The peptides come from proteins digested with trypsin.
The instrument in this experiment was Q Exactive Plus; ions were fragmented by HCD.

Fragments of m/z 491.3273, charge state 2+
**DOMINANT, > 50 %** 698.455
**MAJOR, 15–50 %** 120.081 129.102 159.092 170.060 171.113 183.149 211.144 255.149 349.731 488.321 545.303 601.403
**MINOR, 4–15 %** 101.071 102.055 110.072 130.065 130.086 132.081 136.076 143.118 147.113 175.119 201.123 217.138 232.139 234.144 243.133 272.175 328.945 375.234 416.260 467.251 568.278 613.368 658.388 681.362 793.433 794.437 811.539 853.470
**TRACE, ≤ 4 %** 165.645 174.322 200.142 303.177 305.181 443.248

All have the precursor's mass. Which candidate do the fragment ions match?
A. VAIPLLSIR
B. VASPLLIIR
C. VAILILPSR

Answer: A, VAIPLLSIR.

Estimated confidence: firm
Fragment assignments: 143.118 a2, 171.113 b2, 175.119 y1, 183.149 internal-IP-CO, 201.123 internal-LS, 211.144 internal-IP, 349.731 y6 2+, 375.234 y3, 488.321 y4, 601.403 y5, 698.455 y6, 811.539 y7